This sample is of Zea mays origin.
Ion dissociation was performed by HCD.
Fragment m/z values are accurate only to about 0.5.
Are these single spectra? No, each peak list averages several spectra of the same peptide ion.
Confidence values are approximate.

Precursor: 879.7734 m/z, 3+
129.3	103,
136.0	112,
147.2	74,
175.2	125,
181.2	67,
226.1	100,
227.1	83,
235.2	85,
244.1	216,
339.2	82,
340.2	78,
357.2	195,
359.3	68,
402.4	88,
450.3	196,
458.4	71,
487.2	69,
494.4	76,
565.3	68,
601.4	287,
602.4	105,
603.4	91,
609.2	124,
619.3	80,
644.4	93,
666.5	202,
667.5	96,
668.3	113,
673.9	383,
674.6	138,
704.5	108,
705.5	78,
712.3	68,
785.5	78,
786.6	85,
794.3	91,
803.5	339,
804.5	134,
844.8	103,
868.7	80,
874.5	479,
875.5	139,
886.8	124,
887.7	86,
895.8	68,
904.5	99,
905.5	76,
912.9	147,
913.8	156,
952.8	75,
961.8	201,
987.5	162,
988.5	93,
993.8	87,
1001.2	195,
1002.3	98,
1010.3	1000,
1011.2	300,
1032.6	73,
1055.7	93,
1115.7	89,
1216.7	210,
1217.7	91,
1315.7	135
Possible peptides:
* QDLFDPPHTSAIVTQLAHTDQFR [0.99]
PTMs: none
Molecular formula: C117H177N33O37
Calculated mass: 2636.2983 Da
Share of listed intensity explained: 68%
Bond coverage: 18 of 22
Fragment annotation: y1 at 175.2; y3 at 450.3; y4 at 565.3; y5 at 666.5; y6 at 803.5; y6^2 at 402.4; y7 at 874.5; y8 at 987.5; y8^2 at 494.4; y9 at 1115.7; y10 at 1216.7; y11 at 1315.7; y14^2 at 794.3; y15^2 at 844.8; y16^2 at 912.9; y17^2 at 961.8; y18^2 at 1010.3; y18^3 at 673.9; y19^3 at 712.3; b2 at 244.1; b3 at 357.2; b5 at 619.3; y18-H2O^2 at 1001.2; b2-H2O at 226.1; b3-H2O at 339.2; b4-NH3 at 487.2; b5-H2O at 601.4; y16^3 or y10^2 at 609.2; b5-H2O isotope at 602.4; y5 isotope at 667.5; y6 isotope at 804.5; y7 isotope at 875.5; y8 isotope at 988.5; y10 isotope at 1217.7